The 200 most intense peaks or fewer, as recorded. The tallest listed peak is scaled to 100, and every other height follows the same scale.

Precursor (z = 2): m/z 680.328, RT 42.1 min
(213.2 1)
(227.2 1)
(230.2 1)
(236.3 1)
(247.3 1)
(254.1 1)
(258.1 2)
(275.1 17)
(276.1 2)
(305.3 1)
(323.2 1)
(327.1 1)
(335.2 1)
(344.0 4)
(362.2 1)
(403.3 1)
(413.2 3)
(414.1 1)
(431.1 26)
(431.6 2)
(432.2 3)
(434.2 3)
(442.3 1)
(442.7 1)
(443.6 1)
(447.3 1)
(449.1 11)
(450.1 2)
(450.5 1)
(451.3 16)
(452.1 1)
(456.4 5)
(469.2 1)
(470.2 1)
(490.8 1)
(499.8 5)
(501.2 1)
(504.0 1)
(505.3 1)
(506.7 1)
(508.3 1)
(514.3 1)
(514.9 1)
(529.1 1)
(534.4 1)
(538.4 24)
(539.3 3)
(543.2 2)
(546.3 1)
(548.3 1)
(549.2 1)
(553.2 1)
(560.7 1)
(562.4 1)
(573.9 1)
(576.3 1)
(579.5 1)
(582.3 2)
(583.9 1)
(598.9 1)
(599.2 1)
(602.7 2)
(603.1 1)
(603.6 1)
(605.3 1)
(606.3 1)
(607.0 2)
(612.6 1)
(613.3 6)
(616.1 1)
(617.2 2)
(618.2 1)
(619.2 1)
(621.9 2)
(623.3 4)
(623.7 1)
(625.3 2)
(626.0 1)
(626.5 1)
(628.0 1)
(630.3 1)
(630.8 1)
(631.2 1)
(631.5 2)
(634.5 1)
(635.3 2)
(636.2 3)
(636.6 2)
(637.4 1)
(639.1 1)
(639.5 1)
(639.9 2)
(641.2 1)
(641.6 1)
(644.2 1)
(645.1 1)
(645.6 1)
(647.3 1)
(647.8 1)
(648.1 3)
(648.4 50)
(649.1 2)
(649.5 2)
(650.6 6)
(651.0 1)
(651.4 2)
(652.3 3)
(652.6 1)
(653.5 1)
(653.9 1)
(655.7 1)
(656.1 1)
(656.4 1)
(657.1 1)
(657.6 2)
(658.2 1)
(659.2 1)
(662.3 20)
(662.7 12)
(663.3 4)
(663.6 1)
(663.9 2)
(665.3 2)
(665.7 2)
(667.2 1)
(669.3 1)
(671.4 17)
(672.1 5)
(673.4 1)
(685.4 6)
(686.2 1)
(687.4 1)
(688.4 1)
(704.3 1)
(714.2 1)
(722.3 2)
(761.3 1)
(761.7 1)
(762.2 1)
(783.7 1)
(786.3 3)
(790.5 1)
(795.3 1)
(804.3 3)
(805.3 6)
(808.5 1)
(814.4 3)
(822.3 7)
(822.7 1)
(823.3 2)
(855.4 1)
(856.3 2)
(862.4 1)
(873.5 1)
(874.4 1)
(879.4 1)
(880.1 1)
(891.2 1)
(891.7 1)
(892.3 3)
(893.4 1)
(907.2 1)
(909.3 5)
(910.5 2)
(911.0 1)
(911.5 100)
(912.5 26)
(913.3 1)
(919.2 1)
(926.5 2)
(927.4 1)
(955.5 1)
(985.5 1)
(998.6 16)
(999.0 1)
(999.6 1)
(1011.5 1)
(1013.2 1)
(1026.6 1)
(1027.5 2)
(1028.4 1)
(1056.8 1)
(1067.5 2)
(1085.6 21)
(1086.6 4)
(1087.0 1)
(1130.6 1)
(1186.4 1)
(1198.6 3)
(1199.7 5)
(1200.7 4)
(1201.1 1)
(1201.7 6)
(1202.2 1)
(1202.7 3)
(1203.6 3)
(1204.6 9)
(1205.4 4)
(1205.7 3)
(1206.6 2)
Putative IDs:
  NC[+57.0215]SSPEFSK[+304.2071] (firm, 99%)
Formula: C51[13C]7H91N13[15N]2O20S | Bond coverage: 8 of 8 | Source protein: Copine-1 (CPNE1, Q99829) | Location: 52-60 | Organism: Homo sapiens
Fragment ions:
m/z 911.5: y5
m/z 431.1: b4-H2O
m/z 912.5: y5 iso1
m/z 538.4: y2
m/z 1085.6: y7
m/z 671.4: parent-H2O++
m/z 275.1: b2
m/z 451.3: y1
m/z 998.6: y6
m/z 449.1: b4
m/z 822.3: b7
m/z 805.3: b7-NH3
m/z 685.4: y3
m/z 909.3: b8
m/z 456.4: y5++
m/z 499.8: y6++
m/z 344.0: b3-H2O
m/z 1086.6: y7 iso1
m/z 623.3: y8++
m/z 892.3: b8-NH3
m/z 539.3: y2 iso1
m/z 804.3: b7-H2O
m/z 814.4: y4
m/z 1067.5: y7-H2O
m/z 910.5: b8 iso1
m/z 450.1: b4 iso1
m/z 893.4: b8-NH3 iso1

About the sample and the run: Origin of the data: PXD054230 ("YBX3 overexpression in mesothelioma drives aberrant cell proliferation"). The sample was obtained from Homo sapiens. Sample details: material: cultured cells; mixed conditions: mesothelioma patient-derived cell lines 7T, 8T, 13T and healthy primary control cells. Enzymatic digestion was performed using trypsin. The spectra come from Orbitrap Fusion Lumos, and fragmentation was by CID. The fragment scans are low resolution (about ±0.5 m/z).